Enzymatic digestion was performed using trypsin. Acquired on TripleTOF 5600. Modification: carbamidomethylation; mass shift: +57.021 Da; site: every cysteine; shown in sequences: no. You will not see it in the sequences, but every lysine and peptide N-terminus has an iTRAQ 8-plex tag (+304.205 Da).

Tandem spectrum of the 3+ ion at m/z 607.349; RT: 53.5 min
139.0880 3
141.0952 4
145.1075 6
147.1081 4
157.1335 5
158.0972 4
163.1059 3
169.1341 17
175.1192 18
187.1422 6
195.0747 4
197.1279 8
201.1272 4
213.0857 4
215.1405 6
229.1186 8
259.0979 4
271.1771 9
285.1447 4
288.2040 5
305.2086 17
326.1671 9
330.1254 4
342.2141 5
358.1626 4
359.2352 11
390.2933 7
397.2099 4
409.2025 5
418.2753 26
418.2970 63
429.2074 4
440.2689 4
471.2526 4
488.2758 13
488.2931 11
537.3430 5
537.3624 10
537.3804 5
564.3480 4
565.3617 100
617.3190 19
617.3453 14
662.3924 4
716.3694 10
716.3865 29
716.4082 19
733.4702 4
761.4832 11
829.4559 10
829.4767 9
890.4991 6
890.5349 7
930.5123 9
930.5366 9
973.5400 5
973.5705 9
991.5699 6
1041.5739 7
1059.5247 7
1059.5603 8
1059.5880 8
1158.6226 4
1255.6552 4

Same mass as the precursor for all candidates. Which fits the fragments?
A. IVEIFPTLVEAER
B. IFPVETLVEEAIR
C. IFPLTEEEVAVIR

Selected: B, IFPVETLVEEAIR.

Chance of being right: 99%
Peak annotations:
| m/z | ion |
|---|---|
| 169.1341 | internal-PV-CO |
| 175.1192 | y1 |
| 197.1279 | internal-PV |
| 229.1186 | internal-VE |
| 271.1771 | y2-NH3 |
| 288.2040 | y2 |
| 305.2086 | intact tag |
| 326.1671 | internal-PVE |
| 330.1254 | internal-EEA |
| 342.2141 | y3-NH3 |
| 359.2352 | y3 |
| 390.2933 | a1 |
| 418.2970 | b1 |
| 471.2526 | y4-NH3 |
| 488.2758 | y4 |
| 537.3624 | a2 |
| 565.3617 | b2 |
| 617.3190 | y5 |
| 716.3865 | y6 |
| 761.4832 | b4 |
| 829.4767 | y7 |
| 890.5349 | b5 |
| 930.5366 | y8 |
| 973.5705 | b6-H2O |
| 991.5699 | b6 |
| 1041.5739 | y9-H2O |
| 1059.5603 | y9 |
| 1158.6226 | y10 |